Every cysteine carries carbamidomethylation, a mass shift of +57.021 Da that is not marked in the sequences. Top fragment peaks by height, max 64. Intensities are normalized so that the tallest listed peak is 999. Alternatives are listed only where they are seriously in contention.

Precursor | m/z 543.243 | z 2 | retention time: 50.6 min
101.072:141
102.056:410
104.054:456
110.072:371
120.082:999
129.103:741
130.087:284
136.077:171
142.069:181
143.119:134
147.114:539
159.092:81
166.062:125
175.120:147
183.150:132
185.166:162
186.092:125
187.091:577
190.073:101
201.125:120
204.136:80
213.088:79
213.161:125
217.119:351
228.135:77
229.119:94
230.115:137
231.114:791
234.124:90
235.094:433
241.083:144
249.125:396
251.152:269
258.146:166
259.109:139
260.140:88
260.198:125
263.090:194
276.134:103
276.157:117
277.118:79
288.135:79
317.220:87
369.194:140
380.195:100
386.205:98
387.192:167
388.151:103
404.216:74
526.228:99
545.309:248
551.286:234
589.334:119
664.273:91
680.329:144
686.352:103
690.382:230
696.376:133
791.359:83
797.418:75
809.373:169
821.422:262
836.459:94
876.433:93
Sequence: EFEEFQEK [90%]
PTMs: none | Chemical formula: C49H68N10O18 | Bonds covered: 6 of 7 | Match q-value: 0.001 | Taxon: Candida albicans
Peak assignments: 147.114 [y1] | 276.157 [y2] | 404.216 [y3] | 551.286 [y4] | 680.329 [y5] | 809.373 [y6] | 277.118 [b2] | 129.103 [y1-H2O] | 130.087 [y1-NH3] | 258.146 [y2-H2O] | 386.205 [y3-H2O] | 387.192 [y3-NH3] | 791.359 [y6-H2O] | 259.109 [b2-H2O] | 388.151 [b3-H2O] | 102.056 [a1] | 249.125 [a2] | 101.072 [imm. Q] | 120.082 [imm. F]

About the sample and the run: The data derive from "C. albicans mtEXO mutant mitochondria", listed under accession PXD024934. Organism: Candida albicans. Isolated mitochondria; filter-aided sample preparation with trypsin digestion on 30 kDa spin filters; LC-MS/MS on an LTQ Orbitrap Elite. The sample: material: isolated mitochondria; extract: FASP trypsin digest. The peptides come from proteins digested with trypsin. Fragmentation by HCD; spectra measured on LTQ Orbitrap Elite.